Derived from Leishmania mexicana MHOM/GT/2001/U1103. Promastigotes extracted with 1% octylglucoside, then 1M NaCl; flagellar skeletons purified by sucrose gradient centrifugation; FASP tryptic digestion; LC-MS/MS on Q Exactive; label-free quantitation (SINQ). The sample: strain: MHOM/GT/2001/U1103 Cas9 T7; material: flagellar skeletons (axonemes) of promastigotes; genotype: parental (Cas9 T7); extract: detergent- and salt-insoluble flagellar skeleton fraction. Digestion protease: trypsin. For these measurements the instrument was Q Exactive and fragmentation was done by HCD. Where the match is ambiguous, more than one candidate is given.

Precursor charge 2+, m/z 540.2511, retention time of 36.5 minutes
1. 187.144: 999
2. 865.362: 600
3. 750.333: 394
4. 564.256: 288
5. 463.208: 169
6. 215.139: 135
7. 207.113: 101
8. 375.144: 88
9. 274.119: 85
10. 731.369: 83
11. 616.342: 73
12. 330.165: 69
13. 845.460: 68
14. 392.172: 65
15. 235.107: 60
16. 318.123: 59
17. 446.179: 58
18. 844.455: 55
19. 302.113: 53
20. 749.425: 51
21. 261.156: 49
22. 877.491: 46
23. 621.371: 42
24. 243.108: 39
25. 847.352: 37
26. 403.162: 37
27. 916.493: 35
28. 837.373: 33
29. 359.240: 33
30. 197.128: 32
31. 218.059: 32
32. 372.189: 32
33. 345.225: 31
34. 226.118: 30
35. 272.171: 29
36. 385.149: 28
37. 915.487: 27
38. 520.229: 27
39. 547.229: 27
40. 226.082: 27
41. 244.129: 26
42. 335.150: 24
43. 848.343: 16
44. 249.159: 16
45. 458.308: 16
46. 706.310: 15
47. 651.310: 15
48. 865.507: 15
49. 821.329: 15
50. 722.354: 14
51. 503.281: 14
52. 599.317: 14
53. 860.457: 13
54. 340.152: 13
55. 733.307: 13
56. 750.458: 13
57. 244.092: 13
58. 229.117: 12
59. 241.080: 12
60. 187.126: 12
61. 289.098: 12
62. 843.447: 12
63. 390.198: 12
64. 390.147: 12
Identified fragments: y2 +C[+57.0215]R at 335.150, y3 +G at 392.172, y4 +A at 463.208, y5 +T at 564.256, y6 +W at 750.333, y7 +D at 865.362, b2 +TI at 215.139, b3 +D at 330.165, y2-NH3 at 318.123, y3-NH3 at 375.144, y4-NH3 at 446.179, y5-NH3 at 547.229, y5-NH3^2 at 274.119, y6-NH3 at 733.307, y7-H2O at 847.352, y7-NH3 at 848.343, b2-H2O at 197.128, a2 at 187.144, internal GC[+57.0215] at 218.059, internal ID at 229.117, internal AGC[+57.0215] at 289.098, internal DW at 302.113, internal DWT-H2O at 385.149, internal TAGC[+57.0215] at 390.147, internal DWT at 403.162
Call: TIDWTAGC[+57.0215]R
ID confidence: 0.99
Cleavages seen: 6 of 8; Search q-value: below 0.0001; Source protein: Voltage-dependent anion-selective channel (LMXM_02_0450, E9AJK7); Taxon: Leishmania mexicana; Measured neutral mass: 1078.488 Da; Residues whose order the peaks leave open: T1-I2, C8-R9
Looks chimeric with: YALDQEALR [z=2] - b2 at 235.107, y3 at 359.240, y5 at 616.342, y6 at 731.369, y7 at 844.455, y8 at 915.487